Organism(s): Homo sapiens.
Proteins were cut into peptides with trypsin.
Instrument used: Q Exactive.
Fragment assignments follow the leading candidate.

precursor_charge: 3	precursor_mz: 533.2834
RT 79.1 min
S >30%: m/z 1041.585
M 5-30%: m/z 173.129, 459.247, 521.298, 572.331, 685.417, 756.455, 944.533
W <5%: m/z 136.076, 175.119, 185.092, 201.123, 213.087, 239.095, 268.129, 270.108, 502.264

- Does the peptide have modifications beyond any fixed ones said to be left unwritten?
  None.

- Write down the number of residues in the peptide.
  A total of 15 residues.

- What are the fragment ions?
  * 1041.585 = y9
* 944.533 = y8
* 521.298 = y9++
* 685.417 = y5
* 572.331 = y4
* 173.129 = a2
* 756.455 = y6
* 459.247 = y3
* 213.087 = internal-PD
* 201.123 = b2
* 185.092 = internal-PS
* 175.119 = y1
* 270.108 = internal-GPD

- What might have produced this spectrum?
  1. SLSGPDPSTAILHFR, probability 99%

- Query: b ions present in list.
  b2.